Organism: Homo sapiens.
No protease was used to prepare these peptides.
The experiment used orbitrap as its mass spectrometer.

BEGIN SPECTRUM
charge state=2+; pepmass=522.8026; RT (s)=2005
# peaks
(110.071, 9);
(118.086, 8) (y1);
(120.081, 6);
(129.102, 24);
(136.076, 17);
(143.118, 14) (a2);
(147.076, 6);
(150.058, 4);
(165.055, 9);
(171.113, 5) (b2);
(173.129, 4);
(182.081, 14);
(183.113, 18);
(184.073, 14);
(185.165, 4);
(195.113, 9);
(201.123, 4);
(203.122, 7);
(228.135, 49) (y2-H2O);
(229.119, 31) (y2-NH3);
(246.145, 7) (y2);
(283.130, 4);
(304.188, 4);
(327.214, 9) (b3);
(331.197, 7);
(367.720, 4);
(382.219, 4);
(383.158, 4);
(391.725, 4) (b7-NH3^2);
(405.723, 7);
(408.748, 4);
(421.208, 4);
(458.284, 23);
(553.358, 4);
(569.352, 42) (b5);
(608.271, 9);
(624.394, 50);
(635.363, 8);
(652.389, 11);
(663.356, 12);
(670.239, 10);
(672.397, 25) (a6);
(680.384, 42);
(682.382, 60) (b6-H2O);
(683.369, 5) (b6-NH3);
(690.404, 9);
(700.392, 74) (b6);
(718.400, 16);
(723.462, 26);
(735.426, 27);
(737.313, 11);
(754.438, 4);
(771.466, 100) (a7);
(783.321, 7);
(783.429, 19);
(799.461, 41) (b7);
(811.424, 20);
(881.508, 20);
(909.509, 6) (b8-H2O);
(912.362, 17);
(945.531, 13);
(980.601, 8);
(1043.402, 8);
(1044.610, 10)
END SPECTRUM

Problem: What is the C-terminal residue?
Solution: V (valine).

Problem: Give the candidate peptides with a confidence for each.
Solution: GLRNKMVQV - 0.99

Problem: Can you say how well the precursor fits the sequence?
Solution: We calculate m/z 522.8028, so the error is -0.3 ppm.

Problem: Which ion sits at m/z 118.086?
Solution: The ion y1 gives the peak at m/z 118.086; it corresponds to the last residue (V), charge 1+.

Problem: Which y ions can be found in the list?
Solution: y1 and y2.

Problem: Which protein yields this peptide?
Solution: Kinesin-associated protein 3 (KIFAP3, Q92845), residues 376 to 384.